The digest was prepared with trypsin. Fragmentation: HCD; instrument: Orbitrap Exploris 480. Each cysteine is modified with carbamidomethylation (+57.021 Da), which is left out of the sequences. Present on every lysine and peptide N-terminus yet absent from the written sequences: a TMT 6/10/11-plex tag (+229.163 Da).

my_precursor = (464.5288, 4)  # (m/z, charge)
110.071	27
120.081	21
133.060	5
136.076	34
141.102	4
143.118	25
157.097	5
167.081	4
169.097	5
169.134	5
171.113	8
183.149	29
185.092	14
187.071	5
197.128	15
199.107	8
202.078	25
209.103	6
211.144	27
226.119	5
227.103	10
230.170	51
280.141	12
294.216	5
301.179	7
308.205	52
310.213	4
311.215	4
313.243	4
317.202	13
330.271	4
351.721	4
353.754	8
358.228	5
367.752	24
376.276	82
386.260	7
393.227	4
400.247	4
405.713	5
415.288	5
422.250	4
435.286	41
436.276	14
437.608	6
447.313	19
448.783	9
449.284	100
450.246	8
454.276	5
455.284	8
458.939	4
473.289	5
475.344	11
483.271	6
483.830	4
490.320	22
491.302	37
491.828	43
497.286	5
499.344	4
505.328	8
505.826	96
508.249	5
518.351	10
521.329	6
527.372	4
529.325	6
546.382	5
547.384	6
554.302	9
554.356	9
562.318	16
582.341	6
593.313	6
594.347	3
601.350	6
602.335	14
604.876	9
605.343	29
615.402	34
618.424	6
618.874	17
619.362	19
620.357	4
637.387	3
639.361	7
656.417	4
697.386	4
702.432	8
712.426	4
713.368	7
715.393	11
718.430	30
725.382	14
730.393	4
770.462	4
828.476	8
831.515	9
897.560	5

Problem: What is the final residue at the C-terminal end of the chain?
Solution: Lysine, K.

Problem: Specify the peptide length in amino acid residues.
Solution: Peptide length = 9 residues.

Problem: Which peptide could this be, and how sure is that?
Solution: KFYLPEQDK
Estimated confidence: 99%
Close rivals: none close

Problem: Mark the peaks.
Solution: y1 +K (376.276), y2 +D (491.302), y3 +Q (619.362), b1^2 +K (294.216), b2^2 +F (367.752), b3 +Y (897.560), b3^2 (449.284), b4^2 +L (505.826), b5^2 +P (554.356), b6^2 +E (618.874), y2-H2O (473.289), y3-H2O (601.350), y3-NH3 (602.335), y3-H2O^2 (301.179), y4-H2O (730.393), imm. F (120.081), imm. Y (136.076), tag ion (230.170)